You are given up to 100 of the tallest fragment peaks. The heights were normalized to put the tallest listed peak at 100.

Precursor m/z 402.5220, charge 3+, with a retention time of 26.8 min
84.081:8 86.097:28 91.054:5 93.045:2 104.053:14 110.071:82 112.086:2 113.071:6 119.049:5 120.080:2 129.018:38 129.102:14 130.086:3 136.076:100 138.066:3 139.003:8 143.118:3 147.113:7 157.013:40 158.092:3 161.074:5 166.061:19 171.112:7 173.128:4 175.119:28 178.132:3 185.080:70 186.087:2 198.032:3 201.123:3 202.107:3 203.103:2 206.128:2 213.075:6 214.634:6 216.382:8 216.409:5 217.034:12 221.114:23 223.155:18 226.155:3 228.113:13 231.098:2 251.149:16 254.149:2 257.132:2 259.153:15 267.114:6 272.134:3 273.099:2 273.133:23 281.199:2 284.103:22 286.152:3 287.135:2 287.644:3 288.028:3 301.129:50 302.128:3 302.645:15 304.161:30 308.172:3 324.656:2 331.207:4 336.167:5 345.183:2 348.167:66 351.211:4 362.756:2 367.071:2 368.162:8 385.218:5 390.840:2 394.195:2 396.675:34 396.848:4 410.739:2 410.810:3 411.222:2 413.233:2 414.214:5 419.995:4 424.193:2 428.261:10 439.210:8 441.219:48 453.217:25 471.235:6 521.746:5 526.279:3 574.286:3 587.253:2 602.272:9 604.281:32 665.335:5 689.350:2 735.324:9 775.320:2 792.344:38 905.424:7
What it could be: {"YHLGMYHER": "very strong, 99%"}
PTMs: none
Elemental formula: C54H76N16O14S
Monoisotopic mass: 1204.5448 Da
Mass error: -0.5 ppm
Backbone bonds with an ion: 8 of 8
From protein: 2-oxoglutarate dehydrogenase-like, mitochondrial (Ogdhl, E9Q7L0)
Residues the ladder does not order: none
Peak assignments: 86.097 (immonium L/I); 104.053 (immonium M); 110.071 (immonium H); 112.086 (immonium R-NH3); 136.076 (immonium Y); 143.118 (int LG-CO); 158.092 (y1-NH3); 171.112 (int LG); 175.119 (y1); 221.114 (y3²⁺); 223.155 (int HL-CO); 251.149 (int HL); 273.133 (a2); 286.152 (y2-H2O); 287.135 (y2-NH3); 301.129 (b2); 302.645 (y4²⁺); 304.161 (y2); 308.172 (int HLG); 348.167 (y8³⁺); 368.162 (y5²⁺); 396.675 (y6²⁺); 396.848 (parent-NH3³⁺); 414.214 (b3); 424.193 (y3-NH3); 439.210 (int HLGM); 441.219 (y3); 453.217 (y7²⁺); 471.235 (b4); 521.746 (y8²⁺); 587.253 (y4-NH3); 602.272 (b5); 604.281 (y4); 735.324 (y5); 775.320 (y6-NH3); 792.344 (y6); 905.424 (y7)

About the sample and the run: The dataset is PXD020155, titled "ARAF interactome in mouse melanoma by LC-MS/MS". The analysed material came from Mus musculus. Recorded for this sample: strain: NRAS-mutated mouse melanoma cells; material: cultured melanoma cells; medium: HAM F-12 with 10% fetal bovine serum; extract: anti-ARAF immunoprecipitation, on-bead tryptic digest. Digest: trypsin. Fragmentation by HCD; spectra measured on Q Exactive HF-X.